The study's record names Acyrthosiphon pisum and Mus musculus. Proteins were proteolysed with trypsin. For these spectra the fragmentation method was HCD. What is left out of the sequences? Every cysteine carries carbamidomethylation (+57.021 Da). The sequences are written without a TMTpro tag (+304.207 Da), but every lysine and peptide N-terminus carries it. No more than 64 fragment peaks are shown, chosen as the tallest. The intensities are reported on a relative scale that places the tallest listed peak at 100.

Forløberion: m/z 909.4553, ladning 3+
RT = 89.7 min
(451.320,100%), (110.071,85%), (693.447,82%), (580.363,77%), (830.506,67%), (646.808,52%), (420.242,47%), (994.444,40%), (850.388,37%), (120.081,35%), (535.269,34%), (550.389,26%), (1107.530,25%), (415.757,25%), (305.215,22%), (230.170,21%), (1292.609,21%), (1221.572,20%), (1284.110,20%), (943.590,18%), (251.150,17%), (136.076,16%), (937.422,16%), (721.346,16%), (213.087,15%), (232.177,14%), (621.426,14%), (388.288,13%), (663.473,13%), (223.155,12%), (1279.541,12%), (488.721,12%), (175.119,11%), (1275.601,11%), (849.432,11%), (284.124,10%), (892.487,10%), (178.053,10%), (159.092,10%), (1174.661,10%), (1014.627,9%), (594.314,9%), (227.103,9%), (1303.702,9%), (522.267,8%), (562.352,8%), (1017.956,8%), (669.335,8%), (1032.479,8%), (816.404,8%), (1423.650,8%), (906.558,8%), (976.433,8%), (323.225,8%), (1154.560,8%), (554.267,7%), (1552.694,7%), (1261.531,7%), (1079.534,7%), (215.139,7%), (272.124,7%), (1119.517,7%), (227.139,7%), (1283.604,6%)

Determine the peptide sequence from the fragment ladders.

Charge 3+ and m/z 909.4553 put the neutral mass of the precursor at 2725.344 Da.

Series: y; read from: C-terminus; start: water plus a proton (19.018):
y1 451.320: +432.302 = K(+304.21)
y2 580.363: +129.043 = E
y3 693.447: +113.084 = L/I
y4 830.506: +137.059 = H
y5 943.590: +113.084 = L/I
y6 1014.627: +71.037 = A
y7 1174.661: +160.034 = C(+57.02)
y8 1303.702: +129.041 = E
Difference between MH+ and the last y ion: 1422.65 = unidentified residues

b ions read from the N-terminal end; the starting point is a proton (1.007):
b1 420.242: +419.235 = D with the terminal +304.21
b2 535.269: +115.027 = D
b3 721.346: +186.077 = W
b4 850.388: +129.042 = E
b5 937.422: +87.034 = S
b6 994.444: +57.022 = G
b7 1107.530: +113.086 = L/I
b8 1221.572: +114.042 = N
b9 1292.609: +71.037 = A
b10 1423.650: +131.041 = M
b11 1552.694: +129.044 = E

The matching sequence is DDWESGLNAMECALHLEK, which has a calculated mass of 2725.334 Da. The masses do not tell L from I, so that choice is not read from the ladders.

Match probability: 99%
Peaks accounted for:
m/z 451.320: y1
m/z 580.363: y2
m/z 693.447: y3
m/z 830.506: y4
m/z 415.757: y4++
m/z 943.590: y5
m/z 1014.627: y6
m/z 1174.661: y7
m/z 1303.702: y8
m/z 669.335: y15+++
m/z 420.242: b1
m/z 535.269: b2
m/z 721.346: b3
m/z 850.388: b4
m/z 937.422: b5
m/z 994.444: b6
m/z 1107.530: b7
m/z 1221.572: b8
m/z 1292.609: b9
m/z 1423.650: b10
m/z 1552.694: b11
m/z 562.352: y2-H2O
m/z 976.433: b6-H2O
m/z 1079.534: a7
m/z 223.155: internal LH-CO
m/z 251.150: internal LH
m/z 110.071: imm(H)
m/z 159.092: imm(W)
m/z 305.215: whole tag